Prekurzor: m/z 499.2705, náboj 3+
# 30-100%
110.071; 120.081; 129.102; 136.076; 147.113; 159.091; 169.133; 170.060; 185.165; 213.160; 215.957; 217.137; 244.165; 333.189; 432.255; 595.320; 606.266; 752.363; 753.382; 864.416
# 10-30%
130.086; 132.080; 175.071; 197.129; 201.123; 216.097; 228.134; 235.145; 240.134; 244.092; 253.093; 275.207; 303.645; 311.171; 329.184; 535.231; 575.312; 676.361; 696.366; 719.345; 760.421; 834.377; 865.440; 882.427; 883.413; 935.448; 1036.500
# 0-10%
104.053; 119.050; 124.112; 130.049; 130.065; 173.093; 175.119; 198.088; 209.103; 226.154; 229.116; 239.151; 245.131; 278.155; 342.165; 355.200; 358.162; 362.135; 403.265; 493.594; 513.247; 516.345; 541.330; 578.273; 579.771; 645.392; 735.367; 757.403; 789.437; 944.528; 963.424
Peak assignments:
mz,ion
110.071,imm(H)
129.102,y1-H2O
130.086,y1-NH3
147.113,y1
159.091,imm(W)
275.207,y2
403.265,y3
493.594,prec-NH3+++
516.345,y4
645.392,y5
760.421,y6
944.528,y8
Proposed peptides:
1. WLDHALDELQKK | 0.90
Mods: none; Formula: C68H106N18O20; Precursor mass error: +4.4 ppm; Cleavages seen: 7 of 11; Stretches of unproven order: W1-H4, A5-L6

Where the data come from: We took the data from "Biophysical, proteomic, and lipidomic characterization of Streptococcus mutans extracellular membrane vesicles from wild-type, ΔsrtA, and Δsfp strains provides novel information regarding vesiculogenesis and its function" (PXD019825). The sample was sourced from Streptococcus mutans serotype C. Experimental condition: material: cytoplasmic membrane; medium: Terleckyj defined medium; genotype: srtA deletion. The proteins had been digested by trypsin. The instrument used was Q Exactive HF.